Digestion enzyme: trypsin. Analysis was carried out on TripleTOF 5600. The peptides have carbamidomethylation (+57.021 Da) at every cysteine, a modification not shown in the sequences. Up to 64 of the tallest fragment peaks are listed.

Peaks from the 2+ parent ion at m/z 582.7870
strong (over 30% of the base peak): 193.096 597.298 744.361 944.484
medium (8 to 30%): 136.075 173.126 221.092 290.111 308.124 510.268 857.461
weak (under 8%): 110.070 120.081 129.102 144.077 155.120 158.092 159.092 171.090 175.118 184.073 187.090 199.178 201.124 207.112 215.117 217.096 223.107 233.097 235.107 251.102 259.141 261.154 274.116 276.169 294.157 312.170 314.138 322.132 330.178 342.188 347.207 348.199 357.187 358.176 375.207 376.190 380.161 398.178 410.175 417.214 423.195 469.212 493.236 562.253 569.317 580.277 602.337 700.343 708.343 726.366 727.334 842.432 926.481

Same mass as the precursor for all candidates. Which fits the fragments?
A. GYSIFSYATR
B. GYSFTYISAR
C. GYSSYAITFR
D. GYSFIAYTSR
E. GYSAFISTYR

A (GYSIFSYATR). How many b and y ions does each candidate match? 10 for A, 5 for B, 5 for C, 6 for D and 5 for E.

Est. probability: 99%
Peak labels: 175.118: y1 +R; 276.169: y2 +T; 347.207: y3 +A; 510.268: y4 +Y; 597.298: y5 +S; 744.361: y6 +F; 857.461: y7 +I; 944.484: y8 +S; 221.092: b2 +GY; 308.124: b3 +S; 158.092: y1-NH3; 259.141: y2-NH3; 330.178: y3-NH3; 493.236: y4-NH3; 580.277: y5-NH3; 726.366: y6-H2O; 727.334: y6-NH3; 926.481: y8-H2O; 290.111: b3-H2O; 193.096: a2; 201.124: internal SI; 207.112: internal FS-CO; 217.096: internal FS-H2O; 223.107: internal YS-CO; 235.107: internal FS; 251.102: internal YS; 120.081: Imm-F; 136.075: Imm-Y